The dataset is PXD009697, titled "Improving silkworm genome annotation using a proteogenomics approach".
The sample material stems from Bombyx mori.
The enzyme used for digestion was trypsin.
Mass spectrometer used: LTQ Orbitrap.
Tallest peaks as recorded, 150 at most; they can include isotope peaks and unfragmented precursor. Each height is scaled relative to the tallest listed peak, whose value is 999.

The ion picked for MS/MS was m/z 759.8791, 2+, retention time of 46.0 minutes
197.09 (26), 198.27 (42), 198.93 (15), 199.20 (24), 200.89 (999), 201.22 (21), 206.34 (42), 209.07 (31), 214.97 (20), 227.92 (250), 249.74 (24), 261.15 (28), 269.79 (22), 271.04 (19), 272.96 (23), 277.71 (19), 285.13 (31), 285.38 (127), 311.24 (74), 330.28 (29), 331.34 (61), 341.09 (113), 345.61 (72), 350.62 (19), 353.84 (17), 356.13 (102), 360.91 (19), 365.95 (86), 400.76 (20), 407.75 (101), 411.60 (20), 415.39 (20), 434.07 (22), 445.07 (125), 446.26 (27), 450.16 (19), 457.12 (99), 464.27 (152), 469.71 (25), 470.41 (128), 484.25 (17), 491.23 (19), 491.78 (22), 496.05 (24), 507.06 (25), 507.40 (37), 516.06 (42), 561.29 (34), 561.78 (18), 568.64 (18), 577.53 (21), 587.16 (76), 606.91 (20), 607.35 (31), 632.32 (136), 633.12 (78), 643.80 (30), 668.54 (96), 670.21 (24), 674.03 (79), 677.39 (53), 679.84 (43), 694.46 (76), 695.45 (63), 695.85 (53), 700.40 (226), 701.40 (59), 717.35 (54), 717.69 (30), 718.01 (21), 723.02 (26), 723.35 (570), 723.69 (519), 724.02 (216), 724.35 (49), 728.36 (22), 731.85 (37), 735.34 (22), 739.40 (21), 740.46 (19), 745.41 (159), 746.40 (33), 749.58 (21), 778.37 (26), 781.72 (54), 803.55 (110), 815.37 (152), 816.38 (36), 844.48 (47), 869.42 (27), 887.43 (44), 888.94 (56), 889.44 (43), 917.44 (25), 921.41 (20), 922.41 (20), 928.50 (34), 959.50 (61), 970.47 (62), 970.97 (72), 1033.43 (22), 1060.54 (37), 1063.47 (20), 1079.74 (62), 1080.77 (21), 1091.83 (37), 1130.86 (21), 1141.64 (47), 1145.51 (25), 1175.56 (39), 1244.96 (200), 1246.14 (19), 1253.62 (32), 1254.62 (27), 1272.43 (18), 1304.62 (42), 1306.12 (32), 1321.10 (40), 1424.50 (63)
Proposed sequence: LTEDTDVIAN(deam)ALN(deam)K
Confidence: 80%
Precursor neutral mass: 1517.744 Da
What each peak is: y4 (446.26) | y5 (561.29) | y6 (632.32) | y7 (745.41) | y8 (844.48) | y9 (959.50) | y10 (1060.54) | y11 (1175.56) | y12 (1304.62) | b8 (887.43) | y12-H2O 2+ (643.80) | b8-H2O (869.42)